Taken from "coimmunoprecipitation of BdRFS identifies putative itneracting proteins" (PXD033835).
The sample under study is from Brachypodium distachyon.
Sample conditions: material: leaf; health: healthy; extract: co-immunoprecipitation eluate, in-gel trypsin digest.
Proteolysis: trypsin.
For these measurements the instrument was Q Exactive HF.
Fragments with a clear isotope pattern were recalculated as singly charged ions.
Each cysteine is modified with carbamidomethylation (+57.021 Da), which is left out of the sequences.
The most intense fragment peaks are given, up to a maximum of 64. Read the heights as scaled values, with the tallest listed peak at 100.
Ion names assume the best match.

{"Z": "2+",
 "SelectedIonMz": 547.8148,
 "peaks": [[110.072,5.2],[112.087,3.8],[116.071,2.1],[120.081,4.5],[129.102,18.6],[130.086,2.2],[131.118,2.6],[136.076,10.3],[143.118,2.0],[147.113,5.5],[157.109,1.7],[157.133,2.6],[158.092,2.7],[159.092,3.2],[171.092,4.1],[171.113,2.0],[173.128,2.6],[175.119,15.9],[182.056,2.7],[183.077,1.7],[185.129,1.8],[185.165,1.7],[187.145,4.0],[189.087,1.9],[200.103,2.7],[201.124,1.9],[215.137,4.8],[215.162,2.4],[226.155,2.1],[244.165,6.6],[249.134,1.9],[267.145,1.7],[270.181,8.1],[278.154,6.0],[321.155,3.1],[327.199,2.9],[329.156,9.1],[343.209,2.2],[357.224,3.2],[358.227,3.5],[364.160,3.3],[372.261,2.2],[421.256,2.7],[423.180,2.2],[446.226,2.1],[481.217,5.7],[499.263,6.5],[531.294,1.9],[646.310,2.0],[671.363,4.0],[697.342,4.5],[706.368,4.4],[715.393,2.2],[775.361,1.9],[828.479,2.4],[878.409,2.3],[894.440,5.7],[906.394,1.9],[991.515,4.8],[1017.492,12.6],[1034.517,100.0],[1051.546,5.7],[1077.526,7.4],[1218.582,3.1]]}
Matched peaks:
147.113,y1
244.165,y2
372.261,y3
715.393,y6
828.479,y7
267.145,b2
129.102,y1-18
130.086,y1-17
226.155,y2-18
249.134,b2-18
110.072,imm(H)
Shortlist:
#1 LH[+15.9949]LDEVKPK (40%)
Precursor neutral mass: 1093.615 Da